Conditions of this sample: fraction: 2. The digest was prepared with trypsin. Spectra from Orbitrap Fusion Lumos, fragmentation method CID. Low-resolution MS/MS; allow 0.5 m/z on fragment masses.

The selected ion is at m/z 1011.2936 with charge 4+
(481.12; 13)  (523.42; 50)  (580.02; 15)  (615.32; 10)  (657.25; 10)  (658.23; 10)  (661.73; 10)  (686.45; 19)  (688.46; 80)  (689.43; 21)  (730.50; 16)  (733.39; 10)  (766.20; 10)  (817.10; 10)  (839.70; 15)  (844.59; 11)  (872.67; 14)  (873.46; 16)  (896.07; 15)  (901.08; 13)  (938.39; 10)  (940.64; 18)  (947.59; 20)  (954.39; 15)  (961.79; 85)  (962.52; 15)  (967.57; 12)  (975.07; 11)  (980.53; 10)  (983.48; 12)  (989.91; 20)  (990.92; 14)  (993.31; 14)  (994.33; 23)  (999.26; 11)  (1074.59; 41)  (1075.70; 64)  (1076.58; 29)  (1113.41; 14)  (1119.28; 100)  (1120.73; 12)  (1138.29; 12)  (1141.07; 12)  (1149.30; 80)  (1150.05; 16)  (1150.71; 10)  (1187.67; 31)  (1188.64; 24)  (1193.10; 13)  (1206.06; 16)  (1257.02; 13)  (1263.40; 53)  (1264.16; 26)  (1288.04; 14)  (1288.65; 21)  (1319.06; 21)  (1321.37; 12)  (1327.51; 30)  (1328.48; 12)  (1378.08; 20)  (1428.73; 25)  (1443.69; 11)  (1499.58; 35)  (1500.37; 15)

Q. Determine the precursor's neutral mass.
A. It is 4041.145 Da, since (m/z − 1.00728) × 4 gives that value.

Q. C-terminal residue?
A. Lysine, symbol K.

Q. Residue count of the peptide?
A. It contains 30 residues.

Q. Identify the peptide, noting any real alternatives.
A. [TMT6plex]-SSSQQDVILTTQDIFEDDIFATEAIK[TMT6plex]PSQK[TMT6plex]
Estimated probability: 99%

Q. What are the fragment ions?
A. 523.42 -> y5^2, 580.02 -> y6^2, 688.46 -> y4, 689.43 -> y4 M+1, 766.20 -> y10^2, 839.70 -> y11^2, 896.07 -> y12^2, 1074.59 -> b8, 1075.70 -> y15^2, 1149.30 -> y16^2, 1187.67 -> b9, 1188.64 -> b9 M+1, 1263.40 -> y18^2, 1288.65 -> b10, 1327.51 -> y19^2, 1378.08 -> y20^2, 1428.73 -> y21^2, 1499.58 -> b25^2